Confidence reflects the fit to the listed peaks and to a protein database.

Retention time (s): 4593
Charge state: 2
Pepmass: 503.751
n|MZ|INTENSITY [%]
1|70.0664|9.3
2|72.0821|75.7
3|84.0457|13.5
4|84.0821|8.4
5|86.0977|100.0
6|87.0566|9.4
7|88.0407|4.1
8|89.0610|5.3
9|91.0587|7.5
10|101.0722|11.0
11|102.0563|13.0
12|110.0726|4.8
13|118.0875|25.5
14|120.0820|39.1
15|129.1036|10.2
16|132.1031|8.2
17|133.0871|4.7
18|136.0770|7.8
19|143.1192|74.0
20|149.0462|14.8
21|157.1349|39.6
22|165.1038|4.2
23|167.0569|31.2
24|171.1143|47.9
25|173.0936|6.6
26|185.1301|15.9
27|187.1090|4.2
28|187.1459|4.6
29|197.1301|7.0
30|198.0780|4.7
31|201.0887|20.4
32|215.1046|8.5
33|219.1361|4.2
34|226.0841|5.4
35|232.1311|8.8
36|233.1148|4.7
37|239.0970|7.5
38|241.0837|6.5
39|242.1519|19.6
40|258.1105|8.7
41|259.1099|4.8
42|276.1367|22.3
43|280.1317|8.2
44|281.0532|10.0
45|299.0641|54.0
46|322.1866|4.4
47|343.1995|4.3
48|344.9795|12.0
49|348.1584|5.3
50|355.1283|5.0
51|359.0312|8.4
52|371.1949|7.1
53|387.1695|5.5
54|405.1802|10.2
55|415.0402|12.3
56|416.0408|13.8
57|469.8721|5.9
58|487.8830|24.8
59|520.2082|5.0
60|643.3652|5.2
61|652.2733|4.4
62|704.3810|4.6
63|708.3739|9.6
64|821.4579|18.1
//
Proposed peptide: GLAEFQENV 99%
Modifications: none; Calculated monoisotopic mass: 1005.4767 Da; Intensity explained: 61%; Backbone bonds with an ion: 5 of 8; Observed mass: 1005.487 Da; Stretches of unproven order: G1-L2, F5-E7
Fragment matches: y1 +V = 118.0875 | y2 +N = 232.1311 | b2 +GL = 171.1143 | b3 +A = 242.1519 | b4 +E = 371.1949 | y2-17 = 215.1046 | a2 = 143.1192 | a4 = 343.1995 | int LA-28 = 157.1349 | int AE-28 = 173.0936 | int LA = 185.1301 | int AE = 201.0887 | int QE = 258.1105 | int FQ = 276.1367 | int AEF = 348.1584 | int EFQ-18 = 387.1695 | int EFQ = 405.1802 | immonium V = 72.0821 | immonium E-18 = 84.0457 | immonium L/I = 86.0977 | immonium N = 87.0566 | immonium Q = 101.0722 | immonium E = 102.0563 | immonium F = 120.0820

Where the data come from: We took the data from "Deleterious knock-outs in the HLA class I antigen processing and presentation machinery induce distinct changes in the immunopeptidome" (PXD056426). The sample comes from Homo sapiens. The sample: strain: HAP1; material: cultured cells; extract: HLA class I immunopeptides (W6/32 immunoprecipitation). Digestion enzyme: none used. The instrument in this experiment was Q Exactive HF; ions were fragmented by HCD.